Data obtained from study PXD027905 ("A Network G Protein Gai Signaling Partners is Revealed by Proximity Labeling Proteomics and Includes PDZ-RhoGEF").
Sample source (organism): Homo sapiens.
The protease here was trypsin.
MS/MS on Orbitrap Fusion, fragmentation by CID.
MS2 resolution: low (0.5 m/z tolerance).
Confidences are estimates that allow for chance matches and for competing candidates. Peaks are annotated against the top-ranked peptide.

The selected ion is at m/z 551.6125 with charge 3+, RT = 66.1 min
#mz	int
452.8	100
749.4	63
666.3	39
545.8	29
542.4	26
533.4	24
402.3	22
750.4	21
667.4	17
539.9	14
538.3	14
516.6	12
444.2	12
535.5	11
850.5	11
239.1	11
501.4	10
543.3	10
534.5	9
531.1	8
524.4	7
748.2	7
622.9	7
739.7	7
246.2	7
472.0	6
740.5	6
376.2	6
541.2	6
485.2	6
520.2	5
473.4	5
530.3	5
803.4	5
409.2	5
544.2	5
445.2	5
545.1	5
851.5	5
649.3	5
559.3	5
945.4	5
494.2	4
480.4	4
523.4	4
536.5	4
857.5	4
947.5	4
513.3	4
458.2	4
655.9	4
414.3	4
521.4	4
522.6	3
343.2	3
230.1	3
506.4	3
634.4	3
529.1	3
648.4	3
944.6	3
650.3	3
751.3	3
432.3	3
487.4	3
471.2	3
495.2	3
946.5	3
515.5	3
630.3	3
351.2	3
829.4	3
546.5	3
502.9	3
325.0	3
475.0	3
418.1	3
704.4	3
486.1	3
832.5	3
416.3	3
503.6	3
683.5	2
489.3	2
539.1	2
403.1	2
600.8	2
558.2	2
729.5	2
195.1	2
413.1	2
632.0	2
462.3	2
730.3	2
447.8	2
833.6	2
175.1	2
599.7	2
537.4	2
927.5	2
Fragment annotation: y1 +R (175.1); y2 +A (246.2); y3 +Y (409.2); y4 +E (538.3); y5 +Q (666.3); y6 +H (803.4); y6(2+) (402.3); y7(2+) +T (452.8); b1 +(+229.16)-L (343.2); b2 +Y (506.4); b3 +Q (634.4); b4 +D (749.4); b5 +T (850.5); y8-H2O(2+) (501.4); y7-NH3(2+) or y7-H2O(2+) (444.2); prec-H2O(3+) (545.8); y5 M+1 (667.4); b4 M+1 (750.4); b5 M+1 (851.5)
Suggested sequence: (+229.16)-LYQDTHQEYAR (confidence 0.99)
Elemental formula: C70[13C]4H110N19[15N]O23
Calculated monoisotopic mass: 1651.8157 Da
Explained intensity: 49%
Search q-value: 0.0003
Measured neutral mass: 1651.816 Da
Order taken from the database: none